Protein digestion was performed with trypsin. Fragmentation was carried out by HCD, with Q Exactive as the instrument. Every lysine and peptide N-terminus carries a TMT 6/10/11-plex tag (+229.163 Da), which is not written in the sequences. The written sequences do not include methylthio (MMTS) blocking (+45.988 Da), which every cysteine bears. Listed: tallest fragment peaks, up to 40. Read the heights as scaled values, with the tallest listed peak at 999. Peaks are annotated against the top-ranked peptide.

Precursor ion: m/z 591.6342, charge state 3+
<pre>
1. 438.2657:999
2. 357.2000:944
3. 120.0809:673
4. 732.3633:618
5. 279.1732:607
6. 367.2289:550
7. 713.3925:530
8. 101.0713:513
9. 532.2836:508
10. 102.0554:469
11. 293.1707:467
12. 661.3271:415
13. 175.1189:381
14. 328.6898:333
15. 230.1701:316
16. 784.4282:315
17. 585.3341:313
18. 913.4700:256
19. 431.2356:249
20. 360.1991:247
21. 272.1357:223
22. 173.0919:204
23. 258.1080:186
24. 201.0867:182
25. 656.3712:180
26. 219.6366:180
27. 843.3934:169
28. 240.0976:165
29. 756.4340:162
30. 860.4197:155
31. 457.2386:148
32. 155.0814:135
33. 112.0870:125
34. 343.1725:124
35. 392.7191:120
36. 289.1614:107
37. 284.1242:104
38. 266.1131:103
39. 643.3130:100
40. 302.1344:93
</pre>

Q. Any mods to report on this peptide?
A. None to report.

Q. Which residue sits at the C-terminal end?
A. Arginine, i.e. R.

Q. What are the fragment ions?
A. 175.1189 y1; 289.1614 y2; 360.1991 y3; 431.2356 y4; 532.2836 y5; 661.3271 y6; 732.3633 y7; 860.4197 y8; 367.2289 b1; 438.2657 b2; 219.6366 b2++; 585.3341 b3; 293.1707 b3++; 656.3712 b4; 328.6898 b4++; 713.3925 b5; 357.2000 b5++; 784.4282 b6; 392.7191 b6++; 913.4700 b7; 457.2386 b7++; 272.1357 y2-NH3; 343.1725 y3-NH3; 643.3130 y6-H2O; 843.3934 y8-NH3; 756.4340 a6; 155.0814 int. TA-H2O; 173.0919 int. TA; 201.0867 int. AE; 240.0976 int. EQ-H2O; 258.1080 int. EQ; 284.1242 int. AET-H2O; 302.1344 int. AET; 101.0713 imm Q; 102.0554 imm E; 112.0870 imm R-NH3; 120.0809 imm F; 230.1701 intact tag

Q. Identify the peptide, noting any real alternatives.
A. HAFAGAEQAETAANR
Certainty: confident, 99%

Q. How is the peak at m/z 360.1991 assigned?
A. At m/z 360.1991: y3, corresponding to the last 3 residues (ANR), charge 1+.